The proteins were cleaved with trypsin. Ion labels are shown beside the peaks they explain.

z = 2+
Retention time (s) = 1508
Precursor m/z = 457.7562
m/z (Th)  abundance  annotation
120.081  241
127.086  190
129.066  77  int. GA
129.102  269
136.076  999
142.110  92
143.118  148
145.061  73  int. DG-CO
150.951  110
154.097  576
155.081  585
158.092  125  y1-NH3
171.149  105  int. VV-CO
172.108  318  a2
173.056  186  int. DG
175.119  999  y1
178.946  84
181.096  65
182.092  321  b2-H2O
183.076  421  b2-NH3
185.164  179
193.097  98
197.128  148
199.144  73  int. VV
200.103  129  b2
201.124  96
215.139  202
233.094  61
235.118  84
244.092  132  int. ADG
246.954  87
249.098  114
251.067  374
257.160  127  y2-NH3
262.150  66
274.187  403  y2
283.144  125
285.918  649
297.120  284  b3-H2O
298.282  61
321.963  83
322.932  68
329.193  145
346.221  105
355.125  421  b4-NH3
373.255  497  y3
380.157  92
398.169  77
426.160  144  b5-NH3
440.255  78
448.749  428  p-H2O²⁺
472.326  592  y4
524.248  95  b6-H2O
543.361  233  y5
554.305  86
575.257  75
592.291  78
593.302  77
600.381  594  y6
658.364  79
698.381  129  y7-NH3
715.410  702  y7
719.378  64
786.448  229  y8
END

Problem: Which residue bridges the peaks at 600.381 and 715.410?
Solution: The peaks are 115.029 apart, matching aspartate (D) with residue mass 115.027.

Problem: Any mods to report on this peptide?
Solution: No modification to report.

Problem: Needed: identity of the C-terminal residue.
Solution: It is arginine (R).

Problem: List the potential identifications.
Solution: QADGAVVVR, probability 99%

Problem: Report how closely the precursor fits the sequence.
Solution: Calculation gives m/z 457.7563, hence an error of -0.3 ppm.

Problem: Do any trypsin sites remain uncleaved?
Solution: None present.

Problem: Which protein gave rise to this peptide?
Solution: Polyribonucleotide nucleotidyltransferase (pnp, A0A918UKU3, Echinicola pacifica), residues 28 to 36.

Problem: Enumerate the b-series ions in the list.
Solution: b2.